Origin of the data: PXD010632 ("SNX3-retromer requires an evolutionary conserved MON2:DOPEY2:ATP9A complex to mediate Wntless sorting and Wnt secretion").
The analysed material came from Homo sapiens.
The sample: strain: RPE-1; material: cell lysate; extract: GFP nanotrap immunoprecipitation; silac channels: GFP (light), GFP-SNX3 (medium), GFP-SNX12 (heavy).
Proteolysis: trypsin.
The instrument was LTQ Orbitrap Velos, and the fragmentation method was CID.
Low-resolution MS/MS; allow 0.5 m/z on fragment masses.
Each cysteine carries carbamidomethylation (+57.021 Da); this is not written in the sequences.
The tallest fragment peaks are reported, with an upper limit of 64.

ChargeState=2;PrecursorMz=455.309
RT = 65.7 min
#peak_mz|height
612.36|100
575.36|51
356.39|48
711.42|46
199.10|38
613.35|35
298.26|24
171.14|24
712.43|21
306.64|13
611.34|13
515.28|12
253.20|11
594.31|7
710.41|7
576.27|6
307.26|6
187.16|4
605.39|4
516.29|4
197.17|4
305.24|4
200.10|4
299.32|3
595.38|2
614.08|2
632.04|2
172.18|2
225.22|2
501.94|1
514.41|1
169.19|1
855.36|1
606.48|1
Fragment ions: 171.14 -> a2; 199.10 -> b2; 298.26 -> b3; 305.24 -> y3; 306.64 -> y6(2+); 356.39 -> y7(2+); 515.28 -> y5; 516.29 -> y5 M+1; 594.31 -> y6-H2O; 605.39 -> b6; 606.48 -> b6 M+1; 612.36 -> y6; 613.35 -> y6 M+1; 711.42 -> y7; 712.43 -> y7 M+1
Matches:
#1 VVVPPLPGK(+4) (secure)
Modifications: a SILAC label on K9
Formula: C44H72[2H]4N10O10
Theoretical neutral mass: 908.5997 Da
Backbone bonds with an ion: 4 of 8
Protein match: Sorting nexin-3 (SNX3, O60493)